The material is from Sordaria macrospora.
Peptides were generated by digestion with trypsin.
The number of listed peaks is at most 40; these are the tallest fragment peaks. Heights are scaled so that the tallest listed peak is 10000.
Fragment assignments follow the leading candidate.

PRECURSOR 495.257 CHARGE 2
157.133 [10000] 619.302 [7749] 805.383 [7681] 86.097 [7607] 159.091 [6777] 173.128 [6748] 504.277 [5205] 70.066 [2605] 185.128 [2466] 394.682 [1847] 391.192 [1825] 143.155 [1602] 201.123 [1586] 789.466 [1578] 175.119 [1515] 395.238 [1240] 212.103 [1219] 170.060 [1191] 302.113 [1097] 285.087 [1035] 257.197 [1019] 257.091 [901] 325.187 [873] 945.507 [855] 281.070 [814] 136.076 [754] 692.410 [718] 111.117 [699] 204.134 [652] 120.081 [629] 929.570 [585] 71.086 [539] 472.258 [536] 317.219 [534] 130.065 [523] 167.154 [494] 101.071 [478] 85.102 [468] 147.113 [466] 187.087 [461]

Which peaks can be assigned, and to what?
y1 +R	175.119
y3 +SE	391.192
y4 +L	504.277
y5 +D	619.302
y6 +W	805.383
b2 +AL	185.128
y6-NH3²⁺	394.682
a2	157.133
int. LS-CO	173.128
int. LS	201.123
int. WD	302.113
imm(L/I)	86.097
imm(W)	159.091

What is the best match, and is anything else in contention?
ALWDLSER
Confidence: very strong, 99%

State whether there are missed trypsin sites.
No missed sites.

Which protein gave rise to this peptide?
Uncharacterized protein (SMACR_03183, A0A8S8ZYU0), residues 309 to 316.